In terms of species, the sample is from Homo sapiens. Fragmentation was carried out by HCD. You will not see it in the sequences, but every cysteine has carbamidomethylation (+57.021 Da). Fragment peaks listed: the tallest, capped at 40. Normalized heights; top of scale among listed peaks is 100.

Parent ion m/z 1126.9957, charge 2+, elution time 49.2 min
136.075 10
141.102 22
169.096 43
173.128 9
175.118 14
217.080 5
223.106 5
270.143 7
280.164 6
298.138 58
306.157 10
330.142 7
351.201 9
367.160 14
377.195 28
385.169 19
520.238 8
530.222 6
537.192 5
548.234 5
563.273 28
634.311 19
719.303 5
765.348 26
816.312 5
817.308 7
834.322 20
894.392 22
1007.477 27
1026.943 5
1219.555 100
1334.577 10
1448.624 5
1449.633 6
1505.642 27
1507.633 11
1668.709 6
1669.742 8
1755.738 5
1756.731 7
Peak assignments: {"imm Y": 136.075, "internal PA-CO": 141.102, "internal PA": 169.096, "a2": 173.128, "y1": 175.118, "internal ES": 217.080, "b3-H2O": 280.164, "internal PAE": 298.138, "y2": 306.157, "b4-H2O": 351.201, "y3": 377.195, "internal PAES": 385.169, "internal PAESY": 548.234, "y4": 563.273, "y5": 634.311, "y6": 765.348, "y7": 894.392, "y8": 1007.477, "y18++": 1026.943, "y10": 1219.555, "y11": 1334.577, "y12": 1448.624, "y12 isotope": 1449.633, "y13": 1505.642, "y14": 1668.709, "y15": 1755.738, "y15 isotope": 1756.731}
Top candidate: SLPAESYGNDPDIEMAWAMR (prob. 0.99)
Calculated mass: 2251.9878 Da | Share of listed intensity explained: 83% | Protein: Protein PBDC1 (PBDC1, Q9BVG4) | Protein positions: 23-42 | Species: Homo sapiens | Precursor neutral mass: 2251.977 Da